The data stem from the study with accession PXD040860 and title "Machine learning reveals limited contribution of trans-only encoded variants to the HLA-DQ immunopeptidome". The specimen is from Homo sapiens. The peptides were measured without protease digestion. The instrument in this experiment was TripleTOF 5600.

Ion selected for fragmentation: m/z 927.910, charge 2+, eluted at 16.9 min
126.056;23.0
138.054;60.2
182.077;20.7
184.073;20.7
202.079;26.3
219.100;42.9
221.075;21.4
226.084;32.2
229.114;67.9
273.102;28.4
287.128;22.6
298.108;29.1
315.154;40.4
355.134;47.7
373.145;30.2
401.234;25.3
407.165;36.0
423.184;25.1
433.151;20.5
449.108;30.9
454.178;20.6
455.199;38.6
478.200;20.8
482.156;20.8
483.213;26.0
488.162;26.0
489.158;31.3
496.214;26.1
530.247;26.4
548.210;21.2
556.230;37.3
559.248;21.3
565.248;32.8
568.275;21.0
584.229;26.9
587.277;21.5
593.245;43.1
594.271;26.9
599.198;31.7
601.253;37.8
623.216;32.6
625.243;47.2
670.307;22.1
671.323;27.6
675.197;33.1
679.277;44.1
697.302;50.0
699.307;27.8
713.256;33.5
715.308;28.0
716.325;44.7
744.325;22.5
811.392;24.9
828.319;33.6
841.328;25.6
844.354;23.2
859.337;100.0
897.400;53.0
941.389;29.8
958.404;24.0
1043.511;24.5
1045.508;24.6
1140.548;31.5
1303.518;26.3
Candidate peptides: {"LDEENEEVSINSQGEY": "highly likely, 90%"}
Elemental formula: C76H115N19O35
Calculated monoisotopic mass: 1853.7803 Da
Matched intensity: 32%
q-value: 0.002
Protein: Next to BRCA1 gene 1 protein (NBR1, Q14596)
Measured neutral mass: 1853.805 Da
Order not fixed by the main ion series: L1-D2, E3-N5, S9-I10, N11-S12, Q13-E15
Annotation: 859.337 b7, 229.114 b2, 897.400 y8, 697.302 y6, 679.277 y6-18, 601.253 b5, 713.256 b6-17, 565.248 y5-18, 1140.548 b10-18, 941.389 b8-17, 584.229 b5-17, 496.214 y4, 488.162 DEEN internal, 841.328 b7-18, 958.404 b8, 478.200 y4-18, 182.077 y1